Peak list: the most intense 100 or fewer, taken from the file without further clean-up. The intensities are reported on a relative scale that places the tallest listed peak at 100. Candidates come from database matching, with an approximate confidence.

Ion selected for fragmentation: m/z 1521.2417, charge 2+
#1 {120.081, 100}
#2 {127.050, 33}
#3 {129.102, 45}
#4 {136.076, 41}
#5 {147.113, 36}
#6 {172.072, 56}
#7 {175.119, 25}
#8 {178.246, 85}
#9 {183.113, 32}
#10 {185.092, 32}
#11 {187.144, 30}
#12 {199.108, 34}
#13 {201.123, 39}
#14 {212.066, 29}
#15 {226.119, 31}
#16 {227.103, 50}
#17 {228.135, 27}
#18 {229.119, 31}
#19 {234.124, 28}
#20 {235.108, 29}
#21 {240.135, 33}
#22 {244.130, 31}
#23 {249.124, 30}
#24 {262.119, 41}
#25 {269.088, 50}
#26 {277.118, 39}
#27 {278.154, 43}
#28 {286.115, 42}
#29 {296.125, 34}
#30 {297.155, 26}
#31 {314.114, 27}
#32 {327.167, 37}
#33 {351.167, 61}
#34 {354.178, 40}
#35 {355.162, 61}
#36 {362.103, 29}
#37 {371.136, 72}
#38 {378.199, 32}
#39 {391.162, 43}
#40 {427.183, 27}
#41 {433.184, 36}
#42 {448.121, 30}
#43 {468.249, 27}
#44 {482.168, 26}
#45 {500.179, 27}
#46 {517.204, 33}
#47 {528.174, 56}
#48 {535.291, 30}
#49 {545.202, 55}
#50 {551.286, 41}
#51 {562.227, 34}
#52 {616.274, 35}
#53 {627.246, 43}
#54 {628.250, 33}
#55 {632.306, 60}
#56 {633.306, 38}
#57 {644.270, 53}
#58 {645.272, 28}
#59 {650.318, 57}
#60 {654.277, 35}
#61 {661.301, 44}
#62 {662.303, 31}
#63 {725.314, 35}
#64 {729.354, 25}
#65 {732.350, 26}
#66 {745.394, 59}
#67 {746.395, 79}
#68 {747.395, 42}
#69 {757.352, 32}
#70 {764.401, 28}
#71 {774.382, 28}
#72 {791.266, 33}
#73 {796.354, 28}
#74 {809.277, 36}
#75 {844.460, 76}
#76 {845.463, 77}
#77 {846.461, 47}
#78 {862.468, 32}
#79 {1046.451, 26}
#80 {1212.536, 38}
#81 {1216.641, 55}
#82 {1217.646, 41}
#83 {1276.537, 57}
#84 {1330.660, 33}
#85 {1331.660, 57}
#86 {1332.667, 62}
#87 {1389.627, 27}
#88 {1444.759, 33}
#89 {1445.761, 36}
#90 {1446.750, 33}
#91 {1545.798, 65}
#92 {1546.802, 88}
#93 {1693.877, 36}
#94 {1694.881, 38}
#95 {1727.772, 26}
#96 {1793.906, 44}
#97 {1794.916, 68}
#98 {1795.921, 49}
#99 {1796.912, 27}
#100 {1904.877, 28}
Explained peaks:
  147.113 y1
  278.154 y2
  535.291 y5
  650.318 y6
  862.468 y8
  172.072 b2
  286.115 b3
  433.184 b4
  562.227 b5
  661.301 b6
  774.382 b7
  129.102 y1-H2O
  632.306 y6-H2O
  745.394 y7-H2O
  844.460 y8-H2O
  1330.660 y13-H2O
  1331.660 y13-NH3
  1545.798 y15-NH3
  1793.906 y17-NH3
  269.088 b3-NH3
  545.202 b5-NH3
  644.270 b6-NH3
  757.352 b7-NH3
  391.162 int NFE
  120.081 imm. F
  633.306 y6-H2O isotope
  645.272 b6-NH3 isotope
  662.303 b6 isotope
  845.463 y8-H2O isotope
  846.461 y8-H2O 2nd isotope
  1332.667 y13-NH3 isotope
  1546.802 y15-NH3 isotope
  1794.916 y17-NH3 isotope
  1795.921 y17-NH3 2nd isotope
  1796.912 y17-NH3 3rd isotope
Proposed peptide: GNNFEVLNDDITFTIDGNTVVLN[Deamidated]GTVMK, 80%
Neutral mass: 3040.469 Da

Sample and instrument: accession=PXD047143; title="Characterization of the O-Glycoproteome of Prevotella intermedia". This one is from Prevotella intermedia ATCC 25611 = DSM 20706. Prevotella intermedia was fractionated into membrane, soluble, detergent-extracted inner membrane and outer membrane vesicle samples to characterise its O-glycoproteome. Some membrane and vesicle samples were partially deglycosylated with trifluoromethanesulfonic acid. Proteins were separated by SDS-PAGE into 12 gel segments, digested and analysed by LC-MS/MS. Sample conditions: strain: ATCC 25611. Protease for the digest: trypsin. Instrument for these spectra: Orbitrap Fusion Lumos.